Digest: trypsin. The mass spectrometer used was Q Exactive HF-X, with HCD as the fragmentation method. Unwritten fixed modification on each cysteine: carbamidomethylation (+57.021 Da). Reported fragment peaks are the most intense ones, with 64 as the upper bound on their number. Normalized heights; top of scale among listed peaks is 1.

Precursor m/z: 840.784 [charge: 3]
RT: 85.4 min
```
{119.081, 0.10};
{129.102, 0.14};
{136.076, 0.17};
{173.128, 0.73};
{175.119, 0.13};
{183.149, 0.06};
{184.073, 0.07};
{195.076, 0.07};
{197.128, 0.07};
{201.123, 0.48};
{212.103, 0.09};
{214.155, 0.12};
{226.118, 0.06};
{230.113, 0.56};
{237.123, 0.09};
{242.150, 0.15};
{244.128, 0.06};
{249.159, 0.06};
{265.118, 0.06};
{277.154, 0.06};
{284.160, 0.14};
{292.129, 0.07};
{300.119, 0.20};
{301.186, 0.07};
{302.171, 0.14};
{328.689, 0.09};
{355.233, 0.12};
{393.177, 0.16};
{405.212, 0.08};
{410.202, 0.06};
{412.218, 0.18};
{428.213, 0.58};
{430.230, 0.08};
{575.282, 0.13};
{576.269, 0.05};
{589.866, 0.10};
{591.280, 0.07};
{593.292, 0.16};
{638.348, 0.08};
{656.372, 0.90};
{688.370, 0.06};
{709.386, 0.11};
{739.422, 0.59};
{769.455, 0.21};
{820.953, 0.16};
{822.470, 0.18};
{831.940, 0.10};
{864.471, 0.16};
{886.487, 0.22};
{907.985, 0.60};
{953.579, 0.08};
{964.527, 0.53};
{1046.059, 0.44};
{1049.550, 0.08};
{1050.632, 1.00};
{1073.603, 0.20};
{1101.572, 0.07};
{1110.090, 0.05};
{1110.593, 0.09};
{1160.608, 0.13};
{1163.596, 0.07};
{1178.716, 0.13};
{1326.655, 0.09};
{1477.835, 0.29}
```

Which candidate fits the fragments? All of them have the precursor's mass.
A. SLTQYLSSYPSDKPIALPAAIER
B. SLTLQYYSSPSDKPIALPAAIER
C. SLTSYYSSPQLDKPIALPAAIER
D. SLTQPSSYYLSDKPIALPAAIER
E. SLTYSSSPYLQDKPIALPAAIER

Select A (SLTQYLSSYPSDKPIALPAAIER). Ion types: b and y; matched: 21 for A, 15 for B, 12 for C, 14 for D and 12 for E.

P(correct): 0.99
Assigned peaks: 136.076 = imm(Y), 173.128 = a2, 175.119 = y1, 201.123 = b2, 212.103 = internal TQ-18, 230.113 = internal TQ, 244.128 = internal DK, 249.159 = internal YL-28, 277.154 = internal YL, 284.160 = b3-18, 292.129 = internal QY, 300.119 = internal PSD, 302.171 = b3, 328.689 = y6^2, 393.177 = internal TQY, 405.212 = internal QYL, 412.218 = b4-18, 428.213 = internal PSDK, 430.230 = b4, 575.282 = b5-18, 576.269 = b5-17, 589.866 = y11^2, 593.292 = b5, 638.348 = internal PSDKPI, 656.372 = y6, 688.370 = b6-18, 739.422 = y14^2, 769.455 = y7, 820.953 = y15^2, 864.471 = y16^2, 907.985 = y17^2, 953.579 = y9, 964.527 = y18^2, 1046.059 = y19^2, 1050.632 = y10, 1101.572 = y20-17^2, 1110.090 = y20^2, 1110.593 = y20^2 isotope, 1160.608 = y21^2, 1178.716 = y11, 1477.835 = y14